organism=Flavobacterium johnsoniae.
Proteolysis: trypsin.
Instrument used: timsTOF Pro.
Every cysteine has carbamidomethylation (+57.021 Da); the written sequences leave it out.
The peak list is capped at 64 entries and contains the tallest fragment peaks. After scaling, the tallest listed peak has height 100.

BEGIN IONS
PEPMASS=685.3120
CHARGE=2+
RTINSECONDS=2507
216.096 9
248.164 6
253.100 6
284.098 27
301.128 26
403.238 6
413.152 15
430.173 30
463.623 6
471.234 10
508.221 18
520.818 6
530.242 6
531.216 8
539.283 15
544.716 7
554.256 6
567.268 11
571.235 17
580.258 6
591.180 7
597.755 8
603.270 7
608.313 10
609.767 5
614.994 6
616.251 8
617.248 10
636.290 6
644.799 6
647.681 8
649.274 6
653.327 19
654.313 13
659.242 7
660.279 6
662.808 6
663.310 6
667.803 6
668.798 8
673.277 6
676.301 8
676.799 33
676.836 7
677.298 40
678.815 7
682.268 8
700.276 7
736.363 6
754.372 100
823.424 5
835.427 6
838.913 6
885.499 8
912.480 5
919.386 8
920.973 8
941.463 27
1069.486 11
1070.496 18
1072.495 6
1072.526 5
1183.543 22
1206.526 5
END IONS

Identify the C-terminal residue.
That is lysine (K).

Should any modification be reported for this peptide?
None to report.

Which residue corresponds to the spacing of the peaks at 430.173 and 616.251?
For a gap of 186.078, the match is tryptophan (W), with residue mass 186.079.

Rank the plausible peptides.
WNEWTNYQTK
Conf.: confident

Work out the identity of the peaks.
754.372 -> y6; 677.298 -> precursor-17(2+) iso1; 676.799 -> precursor-17(2+); 430.173 -> b3; 284.098 -> b2-17; 301.128 -> b2; 1183.543 -> y9; 653.327 -> y5; 413.152 -> b3-17; 539.283 -> y4; 1069.486 -> y8; 616.251 -> b4; 676.301 -> precursor-18(2+); 700.276 -> b5-17; 736.363 -> y6-18; 248.164 -> y2; 636.290 -> y5-17

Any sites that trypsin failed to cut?
Missed cleavages: none.